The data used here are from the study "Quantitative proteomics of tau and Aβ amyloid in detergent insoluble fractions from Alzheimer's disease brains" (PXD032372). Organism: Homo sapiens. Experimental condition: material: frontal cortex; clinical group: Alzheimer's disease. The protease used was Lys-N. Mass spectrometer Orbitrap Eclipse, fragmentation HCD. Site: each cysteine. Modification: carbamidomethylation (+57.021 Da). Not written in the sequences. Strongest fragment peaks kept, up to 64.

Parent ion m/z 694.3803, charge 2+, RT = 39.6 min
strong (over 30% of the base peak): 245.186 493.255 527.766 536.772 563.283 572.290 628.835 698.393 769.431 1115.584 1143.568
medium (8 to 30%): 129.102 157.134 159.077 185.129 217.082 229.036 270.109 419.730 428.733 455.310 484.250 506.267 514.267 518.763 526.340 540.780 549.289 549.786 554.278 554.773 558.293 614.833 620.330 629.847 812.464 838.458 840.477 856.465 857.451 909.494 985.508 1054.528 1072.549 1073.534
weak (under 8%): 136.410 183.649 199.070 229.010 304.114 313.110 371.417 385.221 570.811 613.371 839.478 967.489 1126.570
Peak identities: 245.186 y2 | 455.310 b4 | 526.340 b5 | 698.393 b7 | 769.431 b8 | 385.221 b8 2+ | 856.465 b9 | 428.733 b9 2+ | 985.508 b10 | 493.255 b10 2+ | 1072.549 b11 | 536.772 b11 2+ | 1143.568 b12 | 572.290 b12 2+ | 628.835 b13 2+ | 838.458 b9-H2O | 419.730 b9-H2O 2+ | 967.489 b10-H2O | 484.250 b10-H2O 2+ | 1054.528 b11-H2O | 527.766 b11-H2O 2+ | 563.283 b12-H2O 2+ | 620.330 b13-NH3 2+ | 1115.584 a12 | 157.134 AL-CO internal | 159.077 AS internal | 185.129 AL internal | 199.070 SE-H2O internal | 217.082 SE internal | 304.114 SES internal
Top hit: KRAVAGDASESALL
Est. probability: 0.99
Molecular formula: C58H102N18O21; Cleavages seen: 9 of 13; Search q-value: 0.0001; From protein: Sodium/potassium-transporting ATPase subunit alpha-1 (ATP1A1, P05023); Protein positions: 444-457; Precursor neutral mass: 1386.746 Da